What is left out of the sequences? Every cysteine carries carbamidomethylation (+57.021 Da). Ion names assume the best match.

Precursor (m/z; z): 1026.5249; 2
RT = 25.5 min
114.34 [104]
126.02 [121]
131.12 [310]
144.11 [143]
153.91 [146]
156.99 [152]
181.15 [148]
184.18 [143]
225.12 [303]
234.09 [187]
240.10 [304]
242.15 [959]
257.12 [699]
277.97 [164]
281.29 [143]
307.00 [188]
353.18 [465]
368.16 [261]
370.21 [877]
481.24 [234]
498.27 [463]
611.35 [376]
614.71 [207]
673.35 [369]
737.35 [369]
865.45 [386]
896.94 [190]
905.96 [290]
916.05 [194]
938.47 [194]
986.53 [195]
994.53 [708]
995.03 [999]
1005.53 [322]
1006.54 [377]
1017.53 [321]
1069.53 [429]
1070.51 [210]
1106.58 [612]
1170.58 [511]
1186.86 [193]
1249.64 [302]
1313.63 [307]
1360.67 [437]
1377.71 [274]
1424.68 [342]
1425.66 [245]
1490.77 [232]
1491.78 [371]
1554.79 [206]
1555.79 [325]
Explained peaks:
- y6, 737.35
- y7, 865.45
- y9, 1069.53
- y10, 1170.58
- y11, 1313.63
- y13, 1554.79
- y15^2, 905.96
- b2, 242.15
- b3, 370.21
- b4, 498.27
- b5, 611.35
- y6-CH4SO, 673.35
- y9-CH4SO, 1005.53
- y10-CH4SO, 1106.58
- y11-CH4SO, 1249.64
- y12-CH4SO, 1377.71
- y12-NH3, 1424.68
- y15-H2O^2, 896.94
- b2-NH3, 225.12
- b3-NH3, 353.18
- b4-NH3, 481.24
- prec-CH4SO^2, 994.53
- prec-H2O^2, 1017.53
- int. QQ, 257.12
- prec-CH4SO^2 isotope, 995.03
- y9-CH4SO isotope, 1006.54
- y13 isotope, 1555.79
Proposed sequence: LQQQLQE(+14.02)TGFKGEEM(+15.99)KK
ID confidence: probable, 90%
Lower-ranked matches: none
Modifications: methylation on E7 and oxidation on M15
Elemental formula: C88H146N24O30S
Mass error: -0.2 ppm
Matched intensity: 71%
Precursor neutral mass: 2051.035 Da
Residues whose order the peaks leave open: L1-Q2, G9-F10, G12-K17

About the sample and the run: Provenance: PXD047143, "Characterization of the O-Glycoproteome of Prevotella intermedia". The analysed material came from Prevotella intermedia ATCC 25611 = DSM 20706. Experimental condition: strain: ATCC 25611. For digestion, trypsin was used. Spectra from Orbitrap Fusion Lumos.